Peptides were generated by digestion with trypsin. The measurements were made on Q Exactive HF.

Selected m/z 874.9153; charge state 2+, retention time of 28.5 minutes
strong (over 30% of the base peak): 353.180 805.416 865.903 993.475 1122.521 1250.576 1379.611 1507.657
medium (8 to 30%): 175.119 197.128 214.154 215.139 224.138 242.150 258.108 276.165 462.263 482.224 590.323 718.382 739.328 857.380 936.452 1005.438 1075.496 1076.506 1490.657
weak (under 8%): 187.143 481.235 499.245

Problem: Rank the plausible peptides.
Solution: QLQEQEGMSQQSVTR (very strong, 99%)

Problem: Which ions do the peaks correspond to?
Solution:
* 175.12 = y1
* 276.17 = y2
* 462.26 = y4
* 590.32 = y5
* 718.38 = y6
* 805.42 = y7
* 936.45 = y8
* 993.48 = y9
* 1122.52 = y10
* 1250.58 = y11
* 1379.61 = y12
* 1507.66 = y13
* 242.15 = b2
* 499.25 = b4
* 1490.66 = y13-NH3
* 224.14 = b2-H2O
* 353.18 = b3-NH3
* 481.24 = b4-H2O
* 482.22 = b4-NH3
* 739.33 = b6-NH3
* 214.15 = a2
* 865.90 = p-H2O(2+)
* 258.11 = int(QE)

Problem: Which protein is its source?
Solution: Paramyosin (100114679, A0A7M7H8N9), residues 810 to 824.

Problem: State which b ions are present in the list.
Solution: b2 and b4.